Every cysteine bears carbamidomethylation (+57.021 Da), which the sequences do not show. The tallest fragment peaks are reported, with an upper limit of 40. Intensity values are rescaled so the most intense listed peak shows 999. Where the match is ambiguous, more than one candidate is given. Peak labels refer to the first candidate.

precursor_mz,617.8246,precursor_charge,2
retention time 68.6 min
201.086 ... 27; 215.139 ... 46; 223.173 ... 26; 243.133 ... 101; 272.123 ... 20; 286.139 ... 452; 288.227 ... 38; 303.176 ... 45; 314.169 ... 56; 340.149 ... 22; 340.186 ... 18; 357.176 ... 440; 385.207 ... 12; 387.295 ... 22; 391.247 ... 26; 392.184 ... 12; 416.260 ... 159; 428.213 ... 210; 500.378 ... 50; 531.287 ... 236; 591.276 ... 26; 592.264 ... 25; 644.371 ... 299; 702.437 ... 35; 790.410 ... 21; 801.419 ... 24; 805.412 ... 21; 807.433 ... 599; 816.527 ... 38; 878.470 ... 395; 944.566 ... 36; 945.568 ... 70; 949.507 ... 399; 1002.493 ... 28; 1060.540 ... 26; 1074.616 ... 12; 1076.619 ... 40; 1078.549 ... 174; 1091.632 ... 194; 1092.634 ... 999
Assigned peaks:
201.086  internal-EA
272.123  internal-EAA
286.139  b2
303.176  y2
357.176  b3
392.184  internal-YLD
416.260  y3
428.213  b4
531.287  y4
591.276  b5
644.371  y5
790.410  y6-NH3
807.433  y6
878.470  y7
949.507  y8
1078.549  y9
Proposed sequence: [+43.0058]-LEAAYLDLQR, 0.99
Elemental formula: C54H87N15O18
Backbone bonds with an ion: 8 of 9
Neutral mass: 1233.635 Da
Residues whose order the peaks leave open: Q9-R10

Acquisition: The sample analysed here came from Homo sapiens. Conditions of this sample: strain: BT-474; material: cultured breast cancer cells; extract: full proteome, hydrophilic strong anion exchange fractionation; fraction: 14. The proteins were cleaved with trypsin. MS2 fragmentation method: HCD.